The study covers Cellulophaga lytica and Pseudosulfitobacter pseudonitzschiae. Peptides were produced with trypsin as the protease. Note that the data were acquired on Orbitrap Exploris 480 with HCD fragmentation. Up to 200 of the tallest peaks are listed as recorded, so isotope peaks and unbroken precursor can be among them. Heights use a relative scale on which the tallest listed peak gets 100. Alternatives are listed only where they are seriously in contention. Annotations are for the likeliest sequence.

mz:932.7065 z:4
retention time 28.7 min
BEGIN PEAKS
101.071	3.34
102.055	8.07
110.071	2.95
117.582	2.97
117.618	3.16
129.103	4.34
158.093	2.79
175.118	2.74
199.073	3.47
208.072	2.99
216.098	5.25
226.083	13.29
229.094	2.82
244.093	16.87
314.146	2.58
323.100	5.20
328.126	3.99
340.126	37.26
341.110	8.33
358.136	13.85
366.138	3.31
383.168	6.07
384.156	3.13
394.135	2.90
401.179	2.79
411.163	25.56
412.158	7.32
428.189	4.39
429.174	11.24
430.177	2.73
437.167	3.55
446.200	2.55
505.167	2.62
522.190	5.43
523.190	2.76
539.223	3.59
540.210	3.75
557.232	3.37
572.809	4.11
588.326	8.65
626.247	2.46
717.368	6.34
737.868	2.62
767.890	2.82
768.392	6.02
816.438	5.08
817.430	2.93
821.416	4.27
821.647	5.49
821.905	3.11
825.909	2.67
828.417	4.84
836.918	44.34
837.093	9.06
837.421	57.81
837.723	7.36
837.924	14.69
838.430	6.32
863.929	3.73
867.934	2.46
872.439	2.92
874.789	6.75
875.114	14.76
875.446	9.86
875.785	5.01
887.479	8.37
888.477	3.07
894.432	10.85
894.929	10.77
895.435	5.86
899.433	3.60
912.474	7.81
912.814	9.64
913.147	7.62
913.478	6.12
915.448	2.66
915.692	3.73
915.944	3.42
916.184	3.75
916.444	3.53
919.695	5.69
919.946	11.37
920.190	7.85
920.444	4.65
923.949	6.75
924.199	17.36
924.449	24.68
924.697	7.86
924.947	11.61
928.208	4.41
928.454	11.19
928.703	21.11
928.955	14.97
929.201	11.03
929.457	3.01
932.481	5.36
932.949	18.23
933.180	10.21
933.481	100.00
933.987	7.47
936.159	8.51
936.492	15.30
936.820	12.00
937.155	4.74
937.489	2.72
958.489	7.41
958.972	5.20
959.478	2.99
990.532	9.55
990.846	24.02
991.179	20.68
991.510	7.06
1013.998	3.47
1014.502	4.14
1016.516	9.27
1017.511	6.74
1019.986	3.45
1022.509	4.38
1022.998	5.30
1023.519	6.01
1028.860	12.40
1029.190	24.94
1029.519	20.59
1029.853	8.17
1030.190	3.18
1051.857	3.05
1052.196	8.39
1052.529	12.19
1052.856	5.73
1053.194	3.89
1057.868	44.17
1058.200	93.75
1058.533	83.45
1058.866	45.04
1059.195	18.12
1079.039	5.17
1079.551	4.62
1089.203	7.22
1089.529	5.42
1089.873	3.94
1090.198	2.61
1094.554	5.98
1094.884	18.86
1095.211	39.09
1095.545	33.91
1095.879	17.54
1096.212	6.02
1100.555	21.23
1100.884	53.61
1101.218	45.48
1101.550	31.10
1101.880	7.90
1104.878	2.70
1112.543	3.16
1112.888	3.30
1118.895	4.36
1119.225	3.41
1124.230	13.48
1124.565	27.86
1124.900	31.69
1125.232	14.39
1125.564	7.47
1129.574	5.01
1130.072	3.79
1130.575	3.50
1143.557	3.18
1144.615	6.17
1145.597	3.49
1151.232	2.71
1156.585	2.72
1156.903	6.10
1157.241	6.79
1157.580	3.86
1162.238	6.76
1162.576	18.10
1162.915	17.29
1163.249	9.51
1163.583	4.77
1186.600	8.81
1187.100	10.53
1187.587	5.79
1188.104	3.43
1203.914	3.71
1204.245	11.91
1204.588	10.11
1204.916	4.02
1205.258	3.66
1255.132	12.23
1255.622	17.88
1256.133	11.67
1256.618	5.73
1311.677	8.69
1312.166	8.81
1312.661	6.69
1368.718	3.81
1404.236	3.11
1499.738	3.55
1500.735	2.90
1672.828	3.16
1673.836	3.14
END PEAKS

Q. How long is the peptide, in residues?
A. Length: 32 residues.

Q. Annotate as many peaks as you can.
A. 1058.200: y27+++ iso1, 1058.533: y27+++ iso2, 837.421: y14++ iso1, 1100.884: y28+++ iso1, 1101.218: y28+++ iso2, 1058.866: y27+++ iso3, 836.918: y14++, 1057.868: y27+++, 340.126: b3-H2O, 1124.900: y29+++ iso2, 1101.550: y28+++ iso3, 1124.565: y29+++ iso1, 411.163: b4-H2O, 1029.190: y26+++ iso1, 1100.555: y28+++, 928.703: precursor-NH3++++ iso1, 1029.519: y26+++ iso2, 1162.576: y30+++ iso1, 1162.915: y30+++ iso2, 244.093: b2, 936.492: y24+++ iso1, 928.955: precursor-NH3++++ iso2, 837.924: y14++ iso2, 1125.232: y29+++ iso3, 358.136: b3, 1124.230: y29+++, 226.083: b2-H2O, 1028.860: y26+++, 1255.132: y21++, 936.820: y24+++ iso2, 429.174: b4, 928.454: precursor-NH3++++, 929.201: precursor-NH3++++ iso3, 894.432: y15++, 894.929: y15++ iso1, 1187.100: y20++ iso1, 912.814: y23+++ iso1, 1163.249: y30+++ iso3, 1016.516: y8, 837.093: y21+++, 1186.600: y20++, 1311.677: y22++, 588.326: y4, 936.159: y24+++, 887.479: y7, 341.110: b3-NH3, 1029.853: y26+++ iso3, 102.055: a1, 912.474: y23+++, 913.147: y23+++ iso2, 958.489: y16++, 1162.238: y30+++, 874.789: y22+++, 1017.511: y8 iso1, 717.368: y5, 838.430: y14++ iso3, 1144.615: y9, 913.478: y23+++ iso3, 895.435: y15++ iso2, 216.098: a2, 1079.039: y18++, 816.438: y6, 1129.574: y19++, 828.417: y14-NH3++, 937.155: y24+++ iso3, 928.208: precursor-H2O++++, 428.189: int(NNAQ), 1022.509: y17++, 1014.502: y17-NH3++ iso1, 572.809: y9++, 1130.072: y19++ iso1, 540.210: b5-NH3, 539.223: b5-H2O, 437.167: int(SDYA), 1130.575: y19++ iso2, 1013.998: y17-NH3++, 1019.986: b18-NH3++, 557.232: b5, 101.071: imm(Q), 1672.828: y14, 1673.836: y14 iso1, 888.477: y7 iso1, 110.071: imm(H), 229.094: int(NN), 158.093: y1-NH3, 401.179: a4, 175.118: y1, 430.177: b4 iso1, 737.868: y12++, 314.146: int(NAQ), 626.247: b6-H2O

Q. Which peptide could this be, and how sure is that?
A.
1. ENNAQSDYAIIHNTLQKDPTNSEKEAVEHIYR (confidence 99%)